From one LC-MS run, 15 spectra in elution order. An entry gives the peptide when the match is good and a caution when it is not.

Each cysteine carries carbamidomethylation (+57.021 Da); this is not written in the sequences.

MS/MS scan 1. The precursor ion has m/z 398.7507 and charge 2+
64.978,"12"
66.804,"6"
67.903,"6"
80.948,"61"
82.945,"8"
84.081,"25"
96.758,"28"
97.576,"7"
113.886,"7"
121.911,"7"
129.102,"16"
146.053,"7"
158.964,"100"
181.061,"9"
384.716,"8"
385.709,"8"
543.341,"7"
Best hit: KPPVVEK (confidence 45%)
Neutral mass: 795.487 Da
Assignments:
imm. K-NH3 84.081
y1-H2O 129.102

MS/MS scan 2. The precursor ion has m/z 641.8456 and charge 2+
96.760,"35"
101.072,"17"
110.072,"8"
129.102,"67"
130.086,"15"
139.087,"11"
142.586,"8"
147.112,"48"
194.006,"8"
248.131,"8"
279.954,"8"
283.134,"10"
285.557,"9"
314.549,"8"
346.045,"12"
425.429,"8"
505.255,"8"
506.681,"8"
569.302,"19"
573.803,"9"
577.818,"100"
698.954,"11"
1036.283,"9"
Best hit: unassigned
Neutral mass: 1281.677 Da

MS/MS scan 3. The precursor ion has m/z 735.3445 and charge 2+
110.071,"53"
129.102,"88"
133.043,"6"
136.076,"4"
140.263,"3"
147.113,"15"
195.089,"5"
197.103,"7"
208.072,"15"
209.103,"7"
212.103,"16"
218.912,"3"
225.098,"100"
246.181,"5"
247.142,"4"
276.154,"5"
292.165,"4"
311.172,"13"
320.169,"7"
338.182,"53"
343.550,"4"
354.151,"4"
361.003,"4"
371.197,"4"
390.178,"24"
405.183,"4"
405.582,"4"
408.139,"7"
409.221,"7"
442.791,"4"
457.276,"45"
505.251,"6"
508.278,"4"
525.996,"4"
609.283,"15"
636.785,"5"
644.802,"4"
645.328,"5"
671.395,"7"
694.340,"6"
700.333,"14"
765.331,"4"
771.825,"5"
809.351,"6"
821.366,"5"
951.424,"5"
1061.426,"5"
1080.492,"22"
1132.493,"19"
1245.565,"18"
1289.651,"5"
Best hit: unknown
Neutral mass: 1468.674 Da

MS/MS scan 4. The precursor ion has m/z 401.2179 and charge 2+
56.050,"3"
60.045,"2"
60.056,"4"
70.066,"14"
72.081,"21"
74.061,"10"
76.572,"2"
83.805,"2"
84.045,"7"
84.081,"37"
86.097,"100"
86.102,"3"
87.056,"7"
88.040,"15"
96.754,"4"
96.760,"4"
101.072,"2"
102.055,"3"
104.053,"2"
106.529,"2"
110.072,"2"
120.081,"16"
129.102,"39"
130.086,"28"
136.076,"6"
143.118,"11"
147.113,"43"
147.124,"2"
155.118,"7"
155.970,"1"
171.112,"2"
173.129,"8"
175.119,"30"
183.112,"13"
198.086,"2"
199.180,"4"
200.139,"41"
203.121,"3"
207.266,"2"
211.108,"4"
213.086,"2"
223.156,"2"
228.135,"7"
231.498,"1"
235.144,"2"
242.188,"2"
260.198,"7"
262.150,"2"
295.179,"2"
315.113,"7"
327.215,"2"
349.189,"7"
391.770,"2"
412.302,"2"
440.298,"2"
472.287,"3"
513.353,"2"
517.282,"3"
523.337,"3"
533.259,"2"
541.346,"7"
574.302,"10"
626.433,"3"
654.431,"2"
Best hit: NLGPCLK (confidence 25%)
Neutral mass: 800.421 Da
Assignments:
imm. P 70.066
imm. K-NH3 84.081
imm. L/I 86.097
a1 87.056
y1-H2O 129.102
y1-NH3 130.086
internal-LG-CO 143.118
y1 147.113
internal-LG 171.112
a2 200.139
b2-NH3 211.108
b2 228.135
y2-H2O 242.188
y2 260.198
internal-GPC 315.113
y4 517.282
y5 574.302

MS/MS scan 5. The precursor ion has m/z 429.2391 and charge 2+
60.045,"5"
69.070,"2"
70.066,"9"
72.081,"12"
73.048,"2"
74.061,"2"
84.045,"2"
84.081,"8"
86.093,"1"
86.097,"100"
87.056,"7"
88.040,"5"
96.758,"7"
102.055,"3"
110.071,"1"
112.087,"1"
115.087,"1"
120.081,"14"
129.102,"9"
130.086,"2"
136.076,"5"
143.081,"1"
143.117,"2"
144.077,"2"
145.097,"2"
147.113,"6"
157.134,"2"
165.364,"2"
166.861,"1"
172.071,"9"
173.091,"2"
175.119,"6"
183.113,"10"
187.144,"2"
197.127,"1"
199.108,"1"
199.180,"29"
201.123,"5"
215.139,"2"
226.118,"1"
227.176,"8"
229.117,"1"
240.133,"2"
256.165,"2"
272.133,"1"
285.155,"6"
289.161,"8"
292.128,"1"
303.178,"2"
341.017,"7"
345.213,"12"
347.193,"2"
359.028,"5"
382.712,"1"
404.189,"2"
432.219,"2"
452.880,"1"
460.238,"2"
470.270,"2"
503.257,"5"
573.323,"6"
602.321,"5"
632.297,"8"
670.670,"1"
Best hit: NGIIDPTK (confidence 75%)
Neutral mass: 856.464 Da
Assignments:
imm. P 70.066
imm. T 74.061
imm. K-NH3 84.081
imm. L/I 86.097
a1 87.056
imm. D 88.040
y1-H2O 129.102
y1-NH3 130.086
a2 144.077
y1 147.113
b2 172.071
internal-PT 199.108
internal-II-CO 199.180
internal-ID-CO 201.123
internal-II 227.176
internal-ID 229.117
b3 285.155
y3 345.213
y4 460.238
y5 573.323

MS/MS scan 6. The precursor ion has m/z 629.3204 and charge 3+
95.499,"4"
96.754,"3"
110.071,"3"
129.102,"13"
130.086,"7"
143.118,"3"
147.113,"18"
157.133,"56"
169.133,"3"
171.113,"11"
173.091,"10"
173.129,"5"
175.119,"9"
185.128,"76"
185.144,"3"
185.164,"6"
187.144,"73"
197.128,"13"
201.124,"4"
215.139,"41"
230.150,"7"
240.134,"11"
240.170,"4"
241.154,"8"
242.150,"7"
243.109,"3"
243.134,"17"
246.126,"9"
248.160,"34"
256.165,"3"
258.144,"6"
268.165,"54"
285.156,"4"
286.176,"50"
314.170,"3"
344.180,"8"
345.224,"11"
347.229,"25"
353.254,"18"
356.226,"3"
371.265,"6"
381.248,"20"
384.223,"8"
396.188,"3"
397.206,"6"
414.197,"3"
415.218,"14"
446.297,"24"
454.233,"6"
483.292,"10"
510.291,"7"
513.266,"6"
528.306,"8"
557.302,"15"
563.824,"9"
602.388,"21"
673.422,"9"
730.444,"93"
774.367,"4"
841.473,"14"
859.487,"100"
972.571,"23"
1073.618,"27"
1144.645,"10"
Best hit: IGSLIDVNNCKDPDGLR (confidence 50%)
Neutral mass: 1884.939 Da
Assignments:
a2 143.118
b2 171.113
y1 175.119
a3 230.150
b3-H2O 240.134
b3 258.144
y3 345.224
y5 557.302
Likely also present: IATLEGAGVVVTK/2 at m/z 629.37, with y1 147.113, b2 185.128, y2 248.160, b3 286.176, y3 347.229, y4 446.297, y6 602.388, y7 673.422, y8 730.444, y9 859.487, y10 972.571, y11 1073.618

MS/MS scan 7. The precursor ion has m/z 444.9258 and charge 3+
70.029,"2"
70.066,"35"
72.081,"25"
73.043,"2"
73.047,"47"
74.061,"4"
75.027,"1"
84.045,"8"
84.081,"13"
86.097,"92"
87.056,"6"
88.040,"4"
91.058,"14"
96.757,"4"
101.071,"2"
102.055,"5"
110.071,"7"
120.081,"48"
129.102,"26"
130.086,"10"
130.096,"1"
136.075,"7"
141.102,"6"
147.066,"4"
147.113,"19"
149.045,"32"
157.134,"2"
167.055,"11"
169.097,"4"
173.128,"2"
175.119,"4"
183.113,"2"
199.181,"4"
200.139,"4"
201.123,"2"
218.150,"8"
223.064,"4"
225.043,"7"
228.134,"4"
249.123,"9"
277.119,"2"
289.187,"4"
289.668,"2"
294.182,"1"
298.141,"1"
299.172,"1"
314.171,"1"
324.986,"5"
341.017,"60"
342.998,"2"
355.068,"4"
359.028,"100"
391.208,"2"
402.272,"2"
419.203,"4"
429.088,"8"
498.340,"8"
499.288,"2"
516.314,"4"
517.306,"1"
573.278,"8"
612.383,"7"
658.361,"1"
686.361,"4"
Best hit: EGIHPGLLNLAAK (confidence 95%)
Modifications: none
Intensity explained: 37%
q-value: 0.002
Neutral mass: 1331.756 Da
Order taken from the database: E1-I3, H4-L8
Assignments:
imm. P 70.066
y1²⁺ 74.061
imm. E-H2O 84.045
imm. K-NH3 84.081
imm. L/I 86.097
imm. N 87.056
a1 102.055
imm. H 110.071
y1-H2O 129.102
y1-NH3 130.086
y1 147.113
y2-H2O 200.139
y2-NH3 201.123
y2 218.150
y3 289.187
internal-NLA 299.172
y4 402.272
b4-H2O 419.203
y5-NH3 499.288
y5 516.314
y10²⁺ 517.306
b6-H2O 573.278
b7-H2O 686.361

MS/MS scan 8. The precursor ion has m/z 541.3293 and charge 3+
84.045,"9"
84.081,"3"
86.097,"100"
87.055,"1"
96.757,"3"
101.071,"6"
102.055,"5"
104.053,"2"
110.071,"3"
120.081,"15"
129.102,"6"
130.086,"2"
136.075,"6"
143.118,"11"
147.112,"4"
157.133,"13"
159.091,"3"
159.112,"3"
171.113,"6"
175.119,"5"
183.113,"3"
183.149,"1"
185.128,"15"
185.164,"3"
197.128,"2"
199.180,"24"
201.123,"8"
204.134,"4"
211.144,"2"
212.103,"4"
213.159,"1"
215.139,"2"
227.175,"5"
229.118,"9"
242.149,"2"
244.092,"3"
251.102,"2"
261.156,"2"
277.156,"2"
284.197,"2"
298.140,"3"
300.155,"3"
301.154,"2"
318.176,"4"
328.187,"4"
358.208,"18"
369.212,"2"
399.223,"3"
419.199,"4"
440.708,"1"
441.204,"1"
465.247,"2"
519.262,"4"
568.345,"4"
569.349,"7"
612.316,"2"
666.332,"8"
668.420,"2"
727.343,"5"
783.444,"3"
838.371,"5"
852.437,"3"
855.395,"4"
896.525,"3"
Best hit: no confident match
Neutral mass: 1620.966 Da

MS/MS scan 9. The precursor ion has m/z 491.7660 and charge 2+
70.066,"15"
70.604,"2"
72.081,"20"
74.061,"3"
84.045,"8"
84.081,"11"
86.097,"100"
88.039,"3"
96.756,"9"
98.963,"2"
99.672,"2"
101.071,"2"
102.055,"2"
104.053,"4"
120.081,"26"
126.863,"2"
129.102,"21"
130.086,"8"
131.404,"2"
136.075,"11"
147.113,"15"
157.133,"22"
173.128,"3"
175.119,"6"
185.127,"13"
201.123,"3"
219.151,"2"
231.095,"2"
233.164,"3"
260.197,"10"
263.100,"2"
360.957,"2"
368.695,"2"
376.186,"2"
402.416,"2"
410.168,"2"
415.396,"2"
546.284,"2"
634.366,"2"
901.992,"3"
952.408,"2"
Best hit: unidentified
Neutral mass: 981.517 Da

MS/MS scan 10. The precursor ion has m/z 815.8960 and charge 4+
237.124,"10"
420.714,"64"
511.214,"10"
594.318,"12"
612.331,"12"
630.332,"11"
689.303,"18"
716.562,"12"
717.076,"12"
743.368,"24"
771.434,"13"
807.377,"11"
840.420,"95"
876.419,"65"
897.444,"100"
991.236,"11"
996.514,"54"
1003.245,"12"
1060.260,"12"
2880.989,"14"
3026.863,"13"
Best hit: not identified
Neutral mass: 3259.555 Da

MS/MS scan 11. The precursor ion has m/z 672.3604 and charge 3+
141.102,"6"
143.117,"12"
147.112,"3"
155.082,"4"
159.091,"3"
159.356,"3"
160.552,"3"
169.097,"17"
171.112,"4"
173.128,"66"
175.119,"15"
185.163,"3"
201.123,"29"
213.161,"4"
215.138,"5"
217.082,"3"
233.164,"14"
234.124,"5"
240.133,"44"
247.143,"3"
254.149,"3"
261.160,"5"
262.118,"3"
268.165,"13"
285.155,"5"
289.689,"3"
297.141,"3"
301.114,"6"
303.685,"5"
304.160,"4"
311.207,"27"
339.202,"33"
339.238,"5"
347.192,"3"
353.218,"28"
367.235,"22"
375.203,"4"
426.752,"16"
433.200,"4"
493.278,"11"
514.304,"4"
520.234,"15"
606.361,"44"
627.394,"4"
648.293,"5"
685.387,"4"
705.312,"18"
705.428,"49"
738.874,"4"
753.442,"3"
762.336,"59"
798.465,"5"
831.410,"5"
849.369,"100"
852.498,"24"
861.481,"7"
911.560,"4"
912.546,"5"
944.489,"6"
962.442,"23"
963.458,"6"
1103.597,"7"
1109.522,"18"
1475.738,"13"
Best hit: no reliable match
Neutral mass: 2014.059 Da

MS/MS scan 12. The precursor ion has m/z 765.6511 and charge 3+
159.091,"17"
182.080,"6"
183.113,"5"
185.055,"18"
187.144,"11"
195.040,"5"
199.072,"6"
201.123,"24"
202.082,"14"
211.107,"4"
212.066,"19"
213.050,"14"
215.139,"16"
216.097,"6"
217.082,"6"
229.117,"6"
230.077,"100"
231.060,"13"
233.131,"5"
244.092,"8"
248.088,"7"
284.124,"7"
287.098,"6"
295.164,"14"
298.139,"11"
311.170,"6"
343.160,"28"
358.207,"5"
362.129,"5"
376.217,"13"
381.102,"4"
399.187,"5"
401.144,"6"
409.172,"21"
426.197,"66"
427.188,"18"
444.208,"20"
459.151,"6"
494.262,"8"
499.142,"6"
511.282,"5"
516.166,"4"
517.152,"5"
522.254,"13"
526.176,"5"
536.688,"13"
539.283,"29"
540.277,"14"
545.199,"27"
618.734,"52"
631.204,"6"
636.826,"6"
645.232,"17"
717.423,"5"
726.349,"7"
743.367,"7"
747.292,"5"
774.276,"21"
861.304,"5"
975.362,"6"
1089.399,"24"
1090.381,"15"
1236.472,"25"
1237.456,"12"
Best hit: not identified
Neutral mass: 2293.931 Da

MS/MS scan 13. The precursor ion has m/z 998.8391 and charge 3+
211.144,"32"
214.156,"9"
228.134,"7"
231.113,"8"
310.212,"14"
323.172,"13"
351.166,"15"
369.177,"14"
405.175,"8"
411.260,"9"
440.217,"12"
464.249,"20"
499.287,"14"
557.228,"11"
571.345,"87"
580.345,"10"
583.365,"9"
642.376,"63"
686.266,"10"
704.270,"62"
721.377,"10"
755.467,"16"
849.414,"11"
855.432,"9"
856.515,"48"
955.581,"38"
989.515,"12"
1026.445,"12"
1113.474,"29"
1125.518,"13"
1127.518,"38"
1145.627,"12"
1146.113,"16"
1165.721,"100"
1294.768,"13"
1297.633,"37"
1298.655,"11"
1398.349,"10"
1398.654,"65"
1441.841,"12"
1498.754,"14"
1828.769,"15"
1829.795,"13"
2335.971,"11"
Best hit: unidentified
Neutral mass: 2993.495 Da

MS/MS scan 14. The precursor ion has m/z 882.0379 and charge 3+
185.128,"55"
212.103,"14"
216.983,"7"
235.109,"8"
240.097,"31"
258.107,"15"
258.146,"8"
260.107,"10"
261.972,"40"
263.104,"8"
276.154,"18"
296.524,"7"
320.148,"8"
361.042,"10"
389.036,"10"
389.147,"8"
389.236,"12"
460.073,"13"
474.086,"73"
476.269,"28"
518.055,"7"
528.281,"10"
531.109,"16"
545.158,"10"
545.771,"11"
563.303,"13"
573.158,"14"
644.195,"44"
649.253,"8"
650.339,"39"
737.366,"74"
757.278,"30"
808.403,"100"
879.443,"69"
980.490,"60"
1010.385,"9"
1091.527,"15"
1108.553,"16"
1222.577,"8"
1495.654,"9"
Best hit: none found
Neutral mass: 2643.092 Da

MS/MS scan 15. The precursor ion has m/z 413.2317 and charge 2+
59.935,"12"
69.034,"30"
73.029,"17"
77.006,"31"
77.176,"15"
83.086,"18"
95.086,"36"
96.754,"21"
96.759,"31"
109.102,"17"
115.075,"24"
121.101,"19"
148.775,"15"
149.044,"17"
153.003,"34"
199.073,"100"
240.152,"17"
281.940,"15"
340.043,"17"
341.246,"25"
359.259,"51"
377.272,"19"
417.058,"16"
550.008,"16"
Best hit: unassigned
Neutral mass: 824.449 Da

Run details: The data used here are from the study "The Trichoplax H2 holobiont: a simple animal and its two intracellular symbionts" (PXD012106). organism=Trichoplax sp. H2. The sample: material: whole animals. Enzyme: trypsin. MS/MS on Q Exactive, fragmentation by HCD.